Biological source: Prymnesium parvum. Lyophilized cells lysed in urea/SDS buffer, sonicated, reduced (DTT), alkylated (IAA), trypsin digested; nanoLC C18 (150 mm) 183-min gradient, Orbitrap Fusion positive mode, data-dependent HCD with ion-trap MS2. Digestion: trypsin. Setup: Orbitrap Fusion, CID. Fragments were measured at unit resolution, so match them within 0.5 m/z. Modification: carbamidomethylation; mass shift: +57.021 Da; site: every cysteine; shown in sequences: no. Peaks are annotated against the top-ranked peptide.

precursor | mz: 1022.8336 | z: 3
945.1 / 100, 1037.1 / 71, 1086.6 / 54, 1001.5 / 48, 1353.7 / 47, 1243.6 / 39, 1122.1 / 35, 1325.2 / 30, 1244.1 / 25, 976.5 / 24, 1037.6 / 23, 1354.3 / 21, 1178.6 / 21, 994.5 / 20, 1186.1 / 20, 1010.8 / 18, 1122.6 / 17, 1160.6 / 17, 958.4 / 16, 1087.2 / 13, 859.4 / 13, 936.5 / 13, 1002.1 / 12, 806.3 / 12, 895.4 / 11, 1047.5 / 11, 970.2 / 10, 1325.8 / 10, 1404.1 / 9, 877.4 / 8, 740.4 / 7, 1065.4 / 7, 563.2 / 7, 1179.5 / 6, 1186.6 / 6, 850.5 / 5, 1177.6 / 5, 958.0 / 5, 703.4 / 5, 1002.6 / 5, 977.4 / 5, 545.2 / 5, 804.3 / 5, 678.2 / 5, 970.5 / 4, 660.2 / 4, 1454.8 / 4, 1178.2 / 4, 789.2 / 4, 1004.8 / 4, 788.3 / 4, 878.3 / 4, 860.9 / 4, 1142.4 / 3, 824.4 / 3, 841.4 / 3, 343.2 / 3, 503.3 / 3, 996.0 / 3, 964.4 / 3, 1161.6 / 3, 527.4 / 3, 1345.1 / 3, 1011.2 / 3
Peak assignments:
| m/z | ion |
|---|---|
| 503.3 | y4 |
| 703.4 | y6 +AE |
| 850.5 | y7 +F |
| 740.4 | y14 2+ |
| 804.3 | y15 2+ +Q |
| 860.9 | y16 2+ +L |
| 945.1 | y18 2+ +PA |
| 1001.5 | y19 2+ +L |
| 1037.1 | y20 2+ +A |
| 1086.6 | y21 2+ +V |
| 1122.1 | y22 2+ +A |
| 1186.1 | y23 2+ +Q |
| 1243.6 | y24 2+ +D |
| 1325.2 | y25 2+ +Y |
| 1353.7 | y26 2+ +G |
| 1404.1 | y27 2+ +T |
| 1454.8 | y28 2+ +T |
| 970.2 | y28 3+ |
| 824.4 | b8 |
| 895.4 | b9 +A |
| 994.5 | b10 +V |
| 1065.4 | b11 +A |
| 1178.6 | b12 +L |
| 343.2 | b4-H2O |
| 563.2 | b6-H2O |
| 678.2 | b7-H2O |
| 806.3 | b8-H2O |
| 877.4 | b9-H2O |
| 976.5 | b10-H2O |
| 1047.5 | b11-H2O |
| 1160.6 | b12-H2O |
| 878.3 | b9-H2O iso1 |
Best candidate: GTTTGYDQAVALPALQAGGDESLFAENNKK
How sure: 0.99
Modifications: none; Chemical formula: C132H208N36O48; Precursor error: -5.0 ppm; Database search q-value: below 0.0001; From protein: Uncharacterized protein (AB1Y20_017967, A0AB34JM48); Location: 226-255; Taxon: Prymnesium parvum; Residues whose order the peaks leave open: G1-T2, P13-A14, A17-L23, A25-E26, N27-K30